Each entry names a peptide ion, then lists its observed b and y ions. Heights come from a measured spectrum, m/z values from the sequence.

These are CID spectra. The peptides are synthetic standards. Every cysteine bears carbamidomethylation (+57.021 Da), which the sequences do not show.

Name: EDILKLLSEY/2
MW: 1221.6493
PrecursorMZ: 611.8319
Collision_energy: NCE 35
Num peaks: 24
182.081 49 y1
245.077 22 b2
311.124 10 y2
356.716 14 b6++
358.161 14 b3
398.156 61 y3
413.258 5 b7++
433.255 8 y7++
456.774 1 b8++
471.245 20 b4
489.797 11 y8++
511.240 16 y4
521.295 100 b9++
547.311 19 y9++
599.340 30 b5
624.324 54 y5
712.424 6 b6
752.419 41 y6
825.508 64 b7
865.503 29 y7
912.540 12 b8
978.587 18 y8
1041.583 50 b9
1093.614 2 y9

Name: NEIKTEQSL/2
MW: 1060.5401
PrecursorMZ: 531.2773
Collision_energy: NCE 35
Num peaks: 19
219.134 19 y2
244.093 48 b2
347.193 6 y3
357.177 55 b3
358.185 8 b6++
409.735 4 y7++
422.214 6 b7++
465.730 62 b8++
474.256 15 y8++
476.235 1 y4
485.272 5 b4
577.283 14 y5
586.320 3 b5
705.378 71 y6
715.362 8 b6
818.462 100 y7
843.421 31 b7
930.453 7 b8
947.504 1 y8

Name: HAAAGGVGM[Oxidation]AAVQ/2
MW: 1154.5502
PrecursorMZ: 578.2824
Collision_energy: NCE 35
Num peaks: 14
246.145 9 y2
351.178 2 b4
388.219 2 y4
420.195 3 b10++
455.714 30 b11++
505.248 100 b12++
564.289 6 b7
592.276 4 y6
768.346 4 b9
805.387 2 y9
839.383 5 b10
876.424 2 y10
910.420 34 b11
1009.488 50 b12

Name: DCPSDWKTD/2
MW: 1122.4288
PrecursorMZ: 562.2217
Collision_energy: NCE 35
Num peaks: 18
235.092 3 y2
276.065 35 b2
332.650 1 y5++
363.187 6 y3
373.118 12 b3
424.693 13 y7++
445.179 7 b7++
460.150 2 b4
495.703 13 b8++
504.708 12 y8++
549.267 8 y4
575.177 3 b5
664.294 4 y5
751.326 5 y6
761.256 6 b6
848.378 100 y7
889.351 4 b7
990.399 2 b8

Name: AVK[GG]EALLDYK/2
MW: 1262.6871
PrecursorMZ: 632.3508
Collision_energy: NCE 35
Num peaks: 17
310.176 32 y2
413.251 23 b3
425.203 19 y3
426.229 2 y7++
538.287 19 y4
542.293 6 b4
547.298 100 y8++
596.832 9 y9++
613.330 4 b5
651.371 11 y5
722.408 20 y6
726.414 8 b6
839.499 14 b7
851.451 44 y7
954.525 23 b8
1093.589 13 y8
1117.589 5 b9

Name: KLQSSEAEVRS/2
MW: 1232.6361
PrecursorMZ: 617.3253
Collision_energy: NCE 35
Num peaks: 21
242.186 14 b2
262.151 9 y2
361.219 100 y3
370.245 10 b3
432.707 2 y8++
457.277 6 b4
490.262 13 y4
496.736 4 y9++
544.309 14 b5
553.278 17 y10++
561.299 43 y5
564.804 52 b10++
673.352 15 b6
690.342 18 y6
744.389 6 b7
777.374 35 y7
864.406 93 y8
873.431 60 b8
972.500 9 b9
992.464 95 y9
1105.548 66 y10

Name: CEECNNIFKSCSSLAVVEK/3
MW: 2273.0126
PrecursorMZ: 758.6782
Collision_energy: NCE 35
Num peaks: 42
273.168 2 y5++
276.155 11 y2
290.081 18 b2
329.710 4 y6++
373.226 4 y7++
375.224 14 y3
416.742 2 y8++
419.123 19 b3
474.292 12 y4
496.758 11 y9++
540.274 7 y10++
545.329 28 y5
579.154 9 b4
598.247 6 b9++
604.321 93 y11++
641.763 13 b10++
658.413 21 y6
677.855 58 y12++
693.197 41 b5
721.779 41 b11++
734.397 20 y13++
745.445 29 y7
791.419 24 y14++
807.240 11 b6
808.811 7 b13++
832.477 60 y8
848.440 34 y15++
865.353 4 b14++
900.871 4 b15++
920.324 20 b7
928.456 73 y16++
950.405 9 b16++
992.508 100 y9
999.940 11 b17++
1057.498 14 y18++
1064.461 11 b18++
1067.392 21 b8
1079.540 46 y10
1195.487 5 b9
1207.635 6 y11
1282.519 2 b10
1354.703 5 y12

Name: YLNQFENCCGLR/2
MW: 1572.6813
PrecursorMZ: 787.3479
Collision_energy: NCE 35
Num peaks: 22
277.155 8 b2
288.203 2 y2
345.224 10 y3
390.168 5 y6++
391.198 7 b3
505.255 19 y4
519.256 15 b4
528.224 16 y8++
649.274 67 y10++
665.286 30 y5
666.325 19 b5
705.816 7 y11++
779.329 100 y6
795.367 1 b6
908.371 53 y7
909.410 25 b7
1055.440 66 y8
1069.441 4 b8
1183.498 16 y9
1229.471 4 b9
1297.541 13 y10
1399.577 9 b11

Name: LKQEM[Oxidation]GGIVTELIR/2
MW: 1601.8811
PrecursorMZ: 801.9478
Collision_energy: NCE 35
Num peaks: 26
242.186 10 b2
288.203 3 y2
370.245 21 b3
401.287 21 y3
499.287 10 b4
530.330 17 y4
631.377 72 y5
646.323 10 b5
681.358 17 y12++
703.344 7 b6
714.892 7 b13++
730.446 90 y6
745.406 66 y13++
760.366 14 b7
843.530 17 y7
873.450 17 b8
900.551 31 y8
957.573 100 y9
972.518 24 b9
1073.566 7 b10
1104.608 59 y10
1202.609 10 b11
1233.651 59 y11
1315.693 7 b12
1361.709 48 y12
1428.777 17 b13

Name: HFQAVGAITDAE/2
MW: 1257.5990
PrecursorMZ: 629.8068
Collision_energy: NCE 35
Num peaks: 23
219.098 10 y2
285.135 8 b2
334.124 7 y3
356.182 4 b7++
412.724 11 b8++
413.193 14 b3
435.172 50 y4
463.248 10 b9++
484.230 16 b4
520.762 28 b10++
548.256 49 y5
556.280 100 b11++
583.299 59 b5
619.293 3 y6
640.320 5 b6
676.315 45 y7
711.357 48 b7
775.383 11 y8
824.441 87 b8
846.420 5 y9
925.489 20 b9
1040.516 22 b10
1111.553 16 b11

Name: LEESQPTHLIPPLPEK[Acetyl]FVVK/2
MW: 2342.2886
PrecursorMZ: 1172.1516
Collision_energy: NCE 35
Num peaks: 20
662.424 1 y5
776.922 2 b14++
879.022 1 y15++
888.519 10 y7
922.427 5 b8
986.567 3 y17++
1000.030 2 b17++
1001.603 2 y8
1035.510 18 b9
1049.565 12 b18++
1051.088 3 y18++
1098.656 8 y9
1148.595 80 b10
1195.708 100 y10
1308.793 14 y11
1421.877 5 y12
1455.784 6 b13
1558.936 2 y13
1681.880 1 b15
1757.036 4 y15

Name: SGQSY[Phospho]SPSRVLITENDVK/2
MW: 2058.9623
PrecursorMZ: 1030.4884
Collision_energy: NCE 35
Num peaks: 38
360.151 2 b4
361.208 2 y3
475.251 11 y4
593.843 2 y10++
603.181 2 b5
604.294 10 y5
621.779 6 b11++
637.359 5 y11++
678.321 3 b12++
685.886 6 y12++
690.213 4 b6
705.341 45 y6
729.402 8 y13++
787.266 5 b7
793.367 3 b14++
818.425 29 y7
850.916 7 y14++
874.298 10 b8
894.432 6 y15++
907.901 25 b16++
931.509 22 y8
957.436 35 b17++
958.462 14 y16++
986.972 11 y17++
1129.467 22 b10
1186.679 4 y10
1242.551 47 b11
1273.711 2 y11
1355.635 100 b12
1370.764 18 y12
1456.683 4 b13
1457.796 11 y13
1585.726 11 b14
1699.769 3 b15
1700.825 2 y14
1787.858 2 y15
1814.796 40 b16
1913.864 6 b17